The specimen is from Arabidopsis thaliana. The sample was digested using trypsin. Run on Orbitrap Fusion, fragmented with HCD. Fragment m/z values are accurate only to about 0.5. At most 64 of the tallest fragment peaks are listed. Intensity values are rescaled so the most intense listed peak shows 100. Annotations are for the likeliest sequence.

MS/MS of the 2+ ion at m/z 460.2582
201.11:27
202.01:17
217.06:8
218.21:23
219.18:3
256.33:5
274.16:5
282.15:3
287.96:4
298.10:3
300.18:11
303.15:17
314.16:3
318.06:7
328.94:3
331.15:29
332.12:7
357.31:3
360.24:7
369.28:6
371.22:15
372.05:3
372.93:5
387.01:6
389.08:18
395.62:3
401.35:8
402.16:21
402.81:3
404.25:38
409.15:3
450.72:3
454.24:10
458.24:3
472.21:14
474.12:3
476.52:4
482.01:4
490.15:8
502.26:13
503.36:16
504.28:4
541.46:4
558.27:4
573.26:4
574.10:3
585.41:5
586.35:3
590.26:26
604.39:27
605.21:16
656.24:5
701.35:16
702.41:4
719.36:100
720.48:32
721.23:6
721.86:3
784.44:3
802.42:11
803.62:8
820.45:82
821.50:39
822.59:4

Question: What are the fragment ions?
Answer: 218.21 = y2, 331.15 = y3, 503.36 = y5, 604.39 = y6, 303.15 = y6^2, 719.36 = y7, 360.24 = y7^2, 820.45 = y8, 201.11 = b2, 314.16 = y3-NH3, 701.35 = y7-H2O, 802.42 = y8-H2O, 298.10 = b3-H2O, 504.28 = y5 13C, 720.48 = y7 13C, 821.50 = y8 13C

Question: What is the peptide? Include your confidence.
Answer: VTDTTALAK
Confidence in the match: 99%

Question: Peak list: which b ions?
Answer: b2.